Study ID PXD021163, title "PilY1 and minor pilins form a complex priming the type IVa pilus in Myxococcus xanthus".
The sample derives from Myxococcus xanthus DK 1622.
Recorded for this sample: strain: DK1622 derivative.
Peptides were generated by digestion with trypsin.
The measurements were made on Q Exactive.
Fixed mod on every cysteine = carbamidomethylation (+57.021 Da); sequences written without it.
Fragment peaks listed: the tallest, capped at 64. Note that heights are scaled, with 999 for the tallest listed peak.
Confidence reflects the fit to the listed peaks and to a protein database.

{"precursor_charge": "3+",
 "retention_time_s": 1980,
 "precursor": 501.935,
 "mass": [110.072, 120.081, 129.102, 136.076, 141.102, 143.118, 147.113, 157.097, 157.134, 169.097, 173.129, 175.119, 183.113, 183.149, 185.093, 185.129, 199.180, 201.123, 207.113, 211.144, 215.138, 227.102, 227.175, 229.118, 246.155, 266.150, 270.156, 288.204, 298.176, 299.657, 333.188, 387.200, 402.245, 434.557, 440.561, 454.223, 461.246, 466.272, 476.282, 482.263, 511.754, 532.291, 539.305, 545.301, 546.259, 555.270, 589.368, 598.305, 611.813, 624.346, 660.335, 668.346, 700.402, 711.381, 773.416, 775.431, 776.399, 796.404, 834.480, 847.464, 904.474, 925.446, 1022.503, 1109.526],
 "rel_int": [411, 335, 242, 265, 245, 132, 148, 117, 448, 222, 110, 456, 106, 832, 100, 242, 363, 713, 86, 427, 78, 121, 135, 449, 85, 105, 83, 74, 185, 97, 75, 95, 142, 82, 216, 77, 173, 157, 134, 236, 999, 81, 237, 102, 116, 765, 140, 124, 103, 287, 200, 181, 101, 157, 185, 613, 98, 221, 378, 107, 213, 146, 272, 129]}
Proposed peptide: LAPLSPEQEHNLR
Certainty: firm, 99%
Matched intensity: 39%
Bond coverage: 11 of 12
From protein: D-lysine 5,6-aminomutase, alpha subunit (kamD, Q1D462)
Position in protein: 105-117
Species: Myxococcus xanthus
Observed mass: 1502.783 Da
What each peak is:
175.119: y1
288.204: y2
402.245: y3
539.305: y4
270.156: y4^2+
668.346: y5
796.404: y6
925.446: y7
1022.503: y8
511.754: y8^2+
1109.526: y9
555.270: y9^2+
611.813: y10^2+
660.335: y11^2+
440.561: y11^3+
185.129: b2
454.223: y7-H2O^2+
546.259: y9-H2O^2+
157.134: a2
298.176: internal PLS
110.072: imm. H